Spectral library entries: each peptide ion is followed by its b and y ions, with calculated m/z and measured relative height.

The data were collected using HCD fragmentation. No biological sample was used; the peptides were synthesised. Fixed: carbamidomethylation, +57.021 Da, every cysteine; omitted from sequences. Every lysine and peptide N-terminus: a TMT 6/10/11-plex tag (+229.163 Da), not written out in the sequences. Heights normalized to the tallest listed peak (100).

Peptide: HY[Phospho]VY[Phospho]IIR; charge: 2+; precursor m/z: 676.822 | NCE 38
175.119 100 = y1 | 288.203 25 = y2 | 367.229 31 = b1 | 401.287 9 = y3 |
476.682 70 = b4²⁺ | 533.224 6 = b5²⁺ | 610.259 19 = b2 | 644.317 12 = y4 |
709.327 20 = b3 | 743.385 11 = y5 | 952.357 26 = b4 | 986.415 21 = y6 |
1065.441 15 = b5 | 1178.525 13 = b6

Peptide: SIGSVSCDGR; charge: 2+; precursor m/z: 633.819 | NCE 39
175.119 12 = y1 | 232.140 100 = y2 | 317.202 26 = b1 | 347.167 3 = y3 |
430.286 13 = b2 | 487.308 8 = b3 | 507.198 1 = y4 | 574.340 22 = b4 |
594.230 4 = y5 | 673.408 16 = b5 | 693.298 3 = y6 | 760.440 10 = b6 |
780.331 4 = y7 | 837.352 14 = y8 | 920.471 3 = b7 | 950.436 9 = y9 |
1035.498 27 = b8

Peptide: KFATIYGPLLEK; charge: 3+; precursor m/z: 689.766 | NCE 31
294.218 3 = b1²⁺ | 367.752 6 = b2²⁺ | 376.276 30 = y1 | 403.270 19 = b3²⁺ |
414.773 43 = y5²⁺ | 443.284 11 = y6²⁺ | 453.794 60 = b4²⁺ | 505.318 57 = y2 |
510.336 94 = b5²⁺ | 524.816 8 = y7²⁺ | 587.428 3 = b1 | 591.868 85 = b6²⁺ |
618.402 48 = y3 | 620.379 100 = b7²⁺ | 668.905 7 = b8²⁺ | 725.447 38 = b9²⁺ |
731.486 13 = y4 | 734.497 1 = b2 | 781.989 16 = b10²⁺ | 805.534 3 = b3 |
828.539 42 = y5 | 846.510 9 = b11²⁺ | 885.561 51 = y6 | 906.581 10 = b4 |
1019.665 16 = b5 | 1048.624 29 = y7 | 1161.708 4 = y8 | 1182.729 12 = b6 |
1239.750 18 = b7 | 1262.756 4 = y9